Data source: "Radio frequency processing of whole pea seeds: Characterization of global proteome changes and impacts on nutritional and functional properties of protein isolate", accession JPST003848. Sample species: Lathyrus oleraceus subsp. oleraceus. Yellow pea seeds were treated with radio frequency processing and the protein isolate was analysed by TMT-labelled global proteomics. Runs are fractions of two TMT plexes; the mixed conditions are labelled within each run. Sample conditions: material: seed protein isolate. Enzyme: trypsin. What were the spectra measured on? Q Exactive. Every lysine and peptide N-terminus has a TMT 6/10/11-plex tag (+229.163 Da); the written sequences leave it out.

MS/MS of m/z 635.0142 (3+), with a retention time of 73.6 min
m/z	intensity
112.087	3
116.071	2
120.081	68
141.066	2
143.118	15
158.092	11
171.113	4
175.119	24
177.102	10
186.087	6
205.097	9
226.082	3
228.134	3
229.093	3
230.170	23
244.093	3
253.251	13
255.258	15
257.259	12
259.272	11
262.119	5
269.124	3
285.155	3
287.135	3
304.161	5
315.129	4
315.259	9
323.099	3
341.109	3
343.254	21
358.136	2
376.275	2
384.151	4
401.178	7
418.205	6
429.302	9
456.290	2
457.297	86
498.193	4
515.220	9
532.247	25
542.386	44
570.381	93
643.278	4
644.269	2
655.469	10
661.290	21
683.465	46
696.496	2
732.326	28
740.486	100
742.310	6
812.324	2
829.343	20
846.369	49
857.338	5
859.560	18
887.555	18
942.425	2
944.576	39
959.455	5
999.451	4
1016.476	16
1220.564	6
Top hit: LNLLGFGINAENNER, probability 0.50; or LNLIGFGINAENNER, probability 0.50
These differ only by I and L, which have the same mass.
Neutral mass: 1902.021 Da
Assigned peaks (first sequence): 740.486 b5; 570.381 b3; 457.297 b2; 120.081 imm. F; 846.369 y7; 683.465 b4; 542.386 a3; 944.576 b7; 732.326 y6; 532.247 y4; 175.119 y1; 230.170 cleaved tag; 343.254 b1; 661.290 y5; 829.343 y7-17; 887.555 b6; 859.560 a6; 1016.476 y9; 143.118 int LG-28; 158.092 y1-17; 655.469 a4; 177.102 int GF-28; 515.220 y4-17; 205.097 int GF; 429.302 a2; 315.259 a1; 401.178 y3-17; 1220.564 y11; 186.087 int NA; 418.205 y3; 959.455 y8; 304.161 y2; 262.119 int GFG; 643.278 y5-18; 315.129 int NAE; 171.113 int LG; 999.451 y9-17; 244.093 int EN; 228.134 int NL; 287.135 y2-17; 226.082 int EN-18; 285.155 int GIN; 229.093 int NN; 112.087 imm. R-17; 942.425 y8-17; 644.269 y5-17; 358.136 int ENN